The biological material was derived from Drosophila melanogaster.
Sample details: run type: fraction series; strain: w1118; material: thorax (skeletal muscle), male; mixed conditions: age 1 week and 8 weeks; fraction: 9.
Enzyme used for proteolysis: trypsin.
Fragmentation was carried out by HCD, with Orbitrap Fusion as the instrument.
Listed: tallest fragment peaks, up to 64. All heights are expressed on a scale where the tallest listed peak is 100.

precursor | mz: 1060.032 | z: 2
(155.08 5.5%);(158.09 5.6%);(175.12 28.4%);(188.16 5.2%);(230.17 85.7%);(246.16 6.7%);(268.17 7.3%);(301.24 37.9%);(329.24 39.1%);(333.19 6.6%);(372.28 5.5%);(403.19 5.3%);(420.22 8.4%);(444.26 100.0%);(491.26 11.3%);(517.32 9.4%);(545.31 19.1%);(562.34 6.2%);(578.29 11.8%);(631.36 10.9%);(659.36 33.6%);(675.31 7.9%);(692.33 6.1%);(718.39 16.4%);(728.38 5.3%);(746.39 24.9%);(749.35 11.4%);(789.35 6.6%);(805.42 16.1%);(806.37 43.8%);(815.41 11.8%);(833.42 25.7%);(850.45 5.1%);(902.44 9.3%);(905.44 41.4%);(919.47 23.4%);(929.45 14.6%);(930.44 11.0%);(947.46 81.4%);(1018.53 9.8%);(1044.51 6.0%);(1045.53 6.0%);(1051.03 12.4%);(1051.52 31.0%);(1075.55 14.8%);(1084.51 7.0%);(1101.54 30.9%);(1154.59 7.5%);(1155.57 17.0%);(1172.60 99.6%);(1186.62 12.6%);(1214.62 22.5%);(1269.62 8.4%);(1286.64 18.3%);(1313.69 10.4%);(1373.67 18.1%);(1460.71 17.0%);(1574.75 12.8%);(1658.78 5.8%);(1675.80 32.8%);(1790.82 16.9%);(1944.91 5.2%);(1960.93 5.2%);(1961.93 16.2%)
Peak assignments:
175.12,y1
246.16,y2
333.19,y3
420.22,y4
491.26,y5
578.29,y6
692.33,y7
749.35,y8
806.37,y9
905.44,y10
1018.53,y11
1075.55,y12
1172.60,y13
1286.64,y14
1373.67,y15
1460.71,y16
1574.75,y17
1675.80,y18
1790.82,y19
329.24,b1
444.26,b2
545.31,b3
659.36,b4
746.39,b5
833.42,b6
947.46,b7
1044.51,b8
1101.54,b9
1214.62,b10
1313.69,b11
158.09,y1-NH3
403.19,y4-NH3
675.31,y7-NH3
789.35,y9-NH3
1154.59,y13-H2O
1155.57,y13-NH3
1269.62,y14-NH3
1658.78,y18-NH3
728.38,b5-H2O
815.41,b6-H2O
929.45,b7-H2O
930.44,b7-NH3
1084.51,b9-NH3
301.24,a1
517.32,a3
631.36,a4
718.39,a5
805.42,a6
919.47,a7
1186.62,a10
1051.03,p-H2O++
1051.52,p-NH3++
155.08,PG internal
268.17,PGI internal
230.17,cleaved tag
1045.53,b8 13C
Rank 1: (tmt)-VDTNSSNPGIVGGNSASSAR
ID confidence: 99%
Elemental formula: C82[13C]4H144N27[15N]O34; Theoretical neutral mass: 2118.0504 Da; Explained intensity: 95%; Backbone bonds with an ion: 19 of 19; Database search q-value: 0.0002; Protein: GH22266p (Dmel\CG13907, Q9W0L6); Species: Drosophila melanogaster; Neutral mass: 2118.049 Da; Order not shown by the fragments: none